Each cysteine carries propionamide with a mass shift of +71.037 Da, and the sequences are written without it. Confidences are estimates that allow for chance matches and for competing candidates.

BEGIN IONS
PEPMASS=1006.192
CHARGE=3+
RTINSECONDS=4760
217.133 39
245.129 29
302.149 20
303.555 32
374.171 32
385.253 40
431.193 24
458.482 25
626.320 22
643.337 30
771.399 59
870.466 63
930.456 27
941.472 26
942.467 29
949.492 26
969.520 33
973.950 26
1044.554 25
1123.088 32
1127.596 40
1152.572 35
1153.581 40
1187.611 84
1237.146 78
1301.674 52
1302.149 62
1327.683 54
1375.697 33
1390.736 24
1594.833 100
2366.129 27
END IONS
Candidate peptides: {"IGPFEVESALIEHPAVAESAVVSSPDPIR": "probable, 90%"}
Modifications: none | Chemical formula: C135H214N34O44 | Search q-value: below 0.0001 | Protein match: medium-chain acyl-CoA ligase (ACSM3, F1MES1) | Protein's organism: Bos taurus | Precursor neutral mass: 3015.554 Da | Order not fixed by the main ion series: I1-G2, P3-F4, S8-A9, L10-H13, P14-V16, A17-E18, S19-A20, S23-D26, P27-R29
Peak identities: PF-CO internal = 217.133; PF internal = 245.129; GPF internal = 302.149; PFE internal = 374.171; y(3) = 385.253; GPFE internal = 431.193; b(6) = 643.337; y(7) = 771.399; y(8) = 870.466; b(9) = 930.456; y(27)+++ = 949.492; y(9) = 969.520; y(22)++ = 1123.088; y(11) = 1127.596; y(23)++ = 1187.611; y(24)++ = 1237.146; y(25)++ = 1301.674; y(13) = 1327.683; y(16) = 1594.833

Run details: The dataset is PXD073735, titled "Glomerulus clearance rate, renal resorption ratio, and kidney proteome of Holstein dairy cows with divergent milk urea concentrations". The sample is from Bos taurus. Sample details: strain: German Holstein; material: kidney cortex and medulla; medium: total mixed ration, 15% crude protein. The proteins underwent trypsin digestion. Instrument used: Q Exactive HF.